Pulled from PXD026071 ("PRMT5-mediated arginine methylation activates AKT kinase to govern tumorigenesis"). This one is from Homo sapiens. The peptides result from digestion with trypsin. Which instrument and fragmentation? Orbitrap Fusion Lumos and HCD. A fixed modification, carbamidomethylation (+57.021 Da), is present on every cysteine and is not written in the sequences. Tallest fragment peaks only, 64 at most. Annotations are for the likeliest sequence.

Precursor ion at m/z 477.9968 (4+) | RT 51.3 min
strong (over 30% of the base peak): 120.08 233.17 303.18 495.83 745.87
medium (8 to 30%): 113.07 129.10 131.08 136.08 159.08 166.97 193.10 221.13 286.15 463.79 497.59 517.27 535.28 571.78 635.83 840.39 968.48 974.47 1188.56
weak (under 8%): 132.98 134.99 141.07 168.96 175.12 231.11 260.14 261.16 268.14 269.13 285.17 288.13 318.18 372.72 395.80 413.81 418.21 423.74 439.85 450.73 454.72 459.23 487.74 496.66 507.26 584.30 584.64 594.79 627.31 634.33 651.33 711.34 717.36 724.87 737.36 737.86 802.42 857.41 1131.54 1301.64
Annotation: 175.12 is y(1) +R, 303.18 is y(2) +Q, 418.21 is y(3) +D, 517.27 is y(4) +V, 857.41 is y(7) +PQD, 507.26 is y(8)²⁺ +R, 571.78 is y(9)²⁺ +E, 635.83 is y(10)²⁺ +K, 717.36 is y(11)²⁺ +Y, 745.87 is y(12)²⁺ +G, 497.59 is y(12)³⁺, 802.42 is y(13)²⁺ +I, 535.28 is y(13)³⁺, 584.30 is y(14)³⁺ +F, 159.08 is b(2) +GT, 285.17 is y(2)-H2O, 286.15 is y(2)-NH3, 840.39 is y(7)-NH3, 627.31 is y(10)-NH3²⁺, 141.07 is b(2)-H2O, 288.13 is b(3)-H2O, 131.08 is a(2), 233.17 is int FI-CO, 261.16 is int FI, 318.18 is int FIG, 120.08 is imm. F, 136.08 is imm. Y, 584.64 is y(14)³⁺ isotope
Sequences that fit:
1. GTFIGYKERPQDVDQR, probability 0.99
Formula: C83H129N25O27 | Explained intensity: 59% | Bonds covered: 12 of 15 | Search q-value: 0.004 | Protein match: RAC-alpha serine/threonine-protein kinase (AKT1, P31749) | Neutral mass: 1907.958 Da | Stretches of unproven order: G1-T2, P10-D12